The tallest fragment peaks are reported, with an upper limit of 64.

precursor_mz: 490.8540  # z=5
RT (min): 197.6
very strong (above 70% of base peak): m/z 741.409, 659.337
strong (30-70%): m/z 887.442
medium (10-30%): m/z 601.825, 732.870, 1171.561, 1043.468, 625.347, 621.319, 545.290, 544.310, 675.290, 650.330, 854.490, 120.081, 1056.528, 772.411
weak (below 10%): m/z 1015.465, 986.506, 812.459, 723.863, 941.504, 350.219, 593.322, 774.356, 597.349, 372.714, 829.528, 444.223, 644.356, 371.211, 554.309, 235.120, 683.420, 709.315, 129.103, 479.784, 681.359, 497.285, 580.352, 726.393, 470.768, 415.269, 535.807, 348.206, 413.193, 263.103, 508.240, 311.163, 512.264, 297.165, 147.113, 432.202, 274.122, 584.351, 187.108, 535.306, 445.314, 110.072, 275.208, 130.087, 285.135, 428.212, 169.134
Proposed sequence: LVHFGAFDVFDDEEVREGLKK (prob. 0.99)
Modifications: none
Monoisotopic mass: 2449.2278 Da
Precursor mass error: +2.4 ppm
Backbone bonds with an ion: 15 of 20
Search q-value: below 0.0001
Protein match: Glutaredoxin domain-containing protein (BN1205_035940, B9PNS0)
Residues: 176-196
Order not fixed by the main ion series: L1-H3, V15-E17, G18-L19
Assignments:
ion	m/z
y1	147.113
y2	275.208
y4	445.314
y7	829.528
y7++	415.269
y8++	479.784
y9++	544.310
y10++	601.825
y11++	659.337
y12++	732.870
b3	350.219
b4	497.285
b5	554.309
b6	625.347
b7	772.411
b8	887.442
b8++	444.223
b9	986.506
y1-H2O	129.103
y1-NH3	130.087
y9-H2O++	535.306
y11-H2O++	650.330
y12-H2O++	723.863
a6	597.349
int(FD)	263.103
int(HF)	285.135
int(HFGA)	413.193
immonium H	110.072
immonium F	120.081

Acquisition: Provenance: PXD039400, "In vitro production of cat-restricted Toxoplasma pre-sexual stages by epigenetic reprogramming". Species in the dataset: Homo sapiens and Toxoplasma gondii RH. Experimental condition: strain: RH AP2XII-1 mAID / AP2XI-2 mAID; material: infected human foreskin fibroblast cells; genotype: AP2XII-1 and AP2XI-2 conditional double knockdown (auxin-inducible degron); treatment: indole-3-acetic acid (AP2 depletion); time: 48 h; medium: DMEM with 10% fetal bovine serum. Proteolysis: trypsin. Note that the instrument was Q Exactive HF.